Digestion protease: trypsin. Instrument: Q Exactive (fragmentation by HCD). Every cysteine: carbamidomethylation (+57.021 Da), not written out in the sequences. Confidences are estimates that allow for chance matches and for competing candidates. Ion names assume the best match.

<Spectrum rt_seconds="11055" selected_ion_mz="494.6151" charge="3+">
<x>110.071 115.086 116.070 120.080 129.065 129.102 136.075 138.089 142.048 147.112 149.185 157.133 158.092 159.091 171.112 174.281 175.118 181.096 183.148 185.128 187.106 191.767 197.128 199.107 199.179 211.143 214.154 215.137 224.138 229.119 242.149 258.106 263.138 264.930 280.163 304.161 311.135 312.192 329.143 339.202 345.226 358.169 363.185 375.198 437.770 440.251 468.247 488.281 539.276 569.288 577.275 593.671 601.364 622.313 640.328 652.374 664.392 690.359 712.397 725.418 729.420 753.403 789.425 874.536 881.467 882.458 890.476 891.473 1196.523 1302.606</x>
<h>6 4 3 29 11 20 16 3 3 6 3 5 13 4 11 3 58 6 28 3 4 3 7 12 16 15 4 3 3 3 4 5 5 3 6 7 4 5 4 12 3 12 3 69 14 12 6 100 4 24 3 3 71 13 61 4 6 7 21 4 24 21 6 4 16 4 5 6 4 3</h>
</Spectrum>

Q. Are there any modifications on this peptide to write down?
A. No modifications to list.

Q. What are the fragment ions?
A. y1 at 175.118 | y2 at 304.161 | y3 at 375.198 | y4 at 488.281 | y5 at 601.364 | y6 at 729.420 | b2 at 199.107 | b3 at 312.192 | b4 at 440.251 | b5 at 569.288 | b6 at 640.328 | b7 at 753.403 | b8 at 881.467 | y1-NH3 at 158.092 | y3-NH3 at 358.169 | y6-NH3 at 712.397 | b2-H2O at 181.096 | b6-H2O at 622.313 | a2 at 171.112 | a7 at 725.418 | int. AI-CO at 157.133 | int. PI-CO at 183.148 | int. AI at 185.128 | int. PI at 211.143 | int. IQ-CO at 214.154 | int. IQ at 242.149 | int. QE at 258.106 | int. QEA-H2O at 311.135 | int. QEA at 329.143 | int. PIQ at 339.202 | int. PIQE at 468.247

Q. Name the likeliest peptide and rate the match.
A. TPIQEAIQIIAER
Chance of being right: 99%